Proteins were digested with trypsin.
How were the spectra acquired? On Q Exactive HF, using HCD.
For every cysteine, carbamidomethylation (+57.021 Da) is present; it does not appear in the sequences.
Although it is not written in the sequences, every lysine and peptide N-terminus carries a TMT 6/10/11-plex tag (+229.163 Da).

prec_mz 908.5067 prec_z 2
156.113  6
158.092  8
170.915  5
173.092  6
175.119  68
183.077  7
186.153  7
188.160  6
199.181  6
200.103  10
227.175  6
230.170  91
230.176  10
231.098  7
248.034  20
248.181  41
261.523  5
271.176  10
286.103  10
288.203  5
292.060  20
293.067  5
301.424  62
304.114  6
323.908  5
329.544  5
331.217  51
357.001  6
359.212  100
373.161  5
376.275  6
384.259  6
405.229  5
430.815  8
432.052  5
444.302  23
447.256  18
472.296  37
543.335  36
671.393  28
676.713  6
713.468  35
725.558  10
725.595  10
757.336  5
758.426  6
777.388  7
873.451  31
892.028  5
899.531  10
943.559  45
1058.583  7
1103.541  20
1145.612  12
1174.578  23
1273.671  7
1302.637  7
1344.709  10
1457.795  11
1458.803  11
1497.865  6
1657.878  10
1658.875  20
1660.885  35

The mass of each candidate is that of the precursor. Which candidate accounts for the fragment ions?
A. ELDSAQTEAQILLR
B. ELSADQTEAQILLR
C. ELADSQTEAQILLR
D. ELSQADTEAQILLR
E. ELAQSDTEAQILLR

ELAQSDTEAQILLR, labeled E.

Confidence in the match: 0.99
Ions assigned: y1-NH3 at 158.092, y1 at 175.119, IL-CO internal at 199.181, AQ internal at 200.103, IL internal at 227.175, cleaved tag at 230.170, TE internal at 231.098, y2-NH3 at 271.176, SDT-H2O internal at 286.103, y2 at 288.203, SDT internal at 304.114, a1 at 331.217, b1 at 359.212, y3-NH3 at 384.259, a2 at 444.302, b2 at 472.296, b3 at 543.335, b4 at 671.393, y6 at 713.468, b5 at 758.426, b6 at 873.451, y8 at 943.559, y9 at 1058.583, b8 at 1103.541, y10 at 1145.612, b9 at 1174.578, y11 at 1273.671, b10 at 1302.637, y12 at 1344.709, y13 at 1457.795, y13 isotope at 1458.803